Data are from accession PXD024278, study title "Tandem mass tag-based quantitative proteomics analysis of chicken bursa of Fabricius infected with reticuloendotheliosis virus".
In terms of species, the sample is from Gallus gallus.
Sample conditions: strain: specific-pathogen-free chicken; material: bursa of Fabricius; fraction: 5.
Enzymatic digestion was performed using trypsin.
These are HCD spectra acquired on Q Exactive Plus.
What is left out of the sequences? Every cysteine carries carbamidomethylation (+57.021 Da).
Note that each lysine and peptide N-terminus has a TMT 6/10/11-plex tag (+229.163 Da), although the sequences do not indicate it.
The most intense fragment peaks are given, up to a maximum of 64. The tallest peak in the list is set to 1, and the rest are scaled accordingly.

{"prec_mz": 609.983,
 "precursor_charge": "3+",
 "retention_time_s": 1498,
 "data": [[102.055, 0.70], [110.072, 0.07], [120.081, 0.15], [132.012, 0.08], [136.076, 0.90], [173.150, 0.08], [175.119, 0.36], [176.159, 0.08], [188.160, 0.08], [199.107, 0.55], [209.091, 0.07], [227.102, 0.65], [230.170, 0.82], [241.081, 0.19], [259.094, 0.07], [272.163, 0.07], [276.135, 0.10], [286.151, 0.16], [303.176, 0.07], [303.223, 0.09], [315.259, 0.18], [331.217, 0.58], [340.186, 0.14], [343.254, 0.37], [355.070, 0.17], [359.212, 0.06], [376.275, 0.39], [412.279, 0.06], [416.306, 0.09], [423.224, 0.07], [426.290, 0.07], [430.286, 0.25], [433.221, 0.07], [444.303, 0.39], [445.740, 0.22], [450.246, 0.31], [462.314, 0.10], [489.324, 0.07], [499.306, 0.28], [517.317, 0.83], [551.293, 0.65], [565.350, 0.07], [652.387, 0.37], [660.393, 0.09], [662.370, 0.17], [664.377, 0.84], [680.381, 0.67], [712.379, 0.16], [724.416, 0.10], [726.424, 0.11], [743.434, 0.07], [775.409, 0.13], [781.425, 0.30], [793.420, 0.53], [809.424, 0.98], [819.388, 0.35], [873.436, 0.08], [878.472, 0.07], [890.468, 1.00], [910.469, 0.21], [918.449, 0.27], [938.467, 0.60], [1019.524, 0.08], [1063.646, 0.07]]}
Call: ISSYEEPELTFQR [99%]
Modified residues: only the fixed ones | Bond coverage: 12 of 12 | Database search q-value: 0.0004 | From protein: Secretory phospholipase A2 receptor (PLA2R1, A0A8V0ZHQ7) | Position in protein: 644-656 | Observed mass: 1826.927 Da | Residues the ladder does not order: none
Fragment assignments: 102.055 [imm. E] | 120.081 [imm. F] | 136.076 [imm. Y] | 175.119 [y1] | 199.107 [internal EP-CO] | 209.091 [internal EP-H2O] | 227.102 [internal EP] | 230.170 [intact tag] | 241.081 [internal EE-H2O] | 259.094 [internal EE] | 276.135 [internal FQ] | 286.151 [y2-NH3] | 303.176 [y2] | 315.259 [a1] | 340.186 [internal PEL] | 343.254 [b1] | 412.279 [b2-H2O] | 430.286 [b2] | 433.221 [y3-NH3] | 445.740 [y7 2+] | 450.246 [y3] | 489.324 [a3] | 499.306 [b3-H2O] | 517.317 [b3] | 551.293 [y4] | 652.387 [a4] | 662.370 [b4-H2O] | 664.377 [y5] | 680.381 [b4] | 775.409 [y6-H2O] | 781.425 [a5] | 793.420 [y6] | 809.424 [b5] | 890.468 [y7] | 910.469 [a6] | 938.467 [b6] | 1019.524 [y8]